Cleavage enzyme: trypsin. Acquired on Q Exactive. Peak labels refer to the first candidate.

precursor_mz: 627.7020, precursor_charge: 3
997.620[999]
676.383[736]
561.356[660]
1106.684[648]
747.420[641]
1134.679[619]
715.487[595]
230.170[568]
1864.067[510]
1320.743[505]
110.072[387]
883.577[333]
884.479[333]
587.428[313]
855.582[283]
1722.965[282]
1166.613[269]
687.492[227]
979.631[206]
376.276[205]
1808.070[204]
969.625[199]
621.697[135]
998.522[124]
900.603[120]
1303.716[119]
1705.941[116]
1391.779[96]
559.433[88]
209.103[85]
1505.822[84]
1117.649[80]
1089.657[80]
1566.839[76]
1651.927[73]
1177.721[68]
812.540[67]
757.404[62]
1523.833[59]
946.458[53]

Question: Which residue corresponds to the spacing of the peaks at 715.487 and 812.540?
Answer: Between the peaks lies a gap of 97.053, matching proline (P), for which the residue mass is 97.053.

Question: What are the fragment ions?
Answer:
y1 376.276
y3 561.356
y4 676.383
y5 747.420
y6 884.479
y7 998.522
y9 1166.613
b1 587.428
b2 715.487
b3 812.540
b4 883.577
b5 997.620
b6 1134.679
b8 1320.743
b9 1391.779
b10 1505.822
b6-NH3 1117.649
b8-NH3 1303.716
a1 559.433
a2 687.492
a4 855.582
a5 969.625
a6 1106.684
prec-H2O+++ 621.697
int HA 209.103
imm(H) 110.072
intact tag 230.170

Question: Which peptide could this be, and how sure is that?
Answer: [TMT6plex]-K[TMT6plex]QPANHADANK[TMT6plex] (0.99)

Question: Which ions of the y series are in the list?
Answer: y1, y3, y4, y5, y6, y7 and y9.

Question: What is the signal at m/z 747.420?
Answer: Assignment for m/z 747.420: y5, i.e. the last 5 residues (ADANK), charge 1+.

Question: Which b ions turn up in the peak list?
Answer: b1, b2, b3, b4, b5, b6, b8, b9 and b10.

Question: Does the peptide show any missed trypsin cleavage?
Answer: 1; cleavage was missed after K1.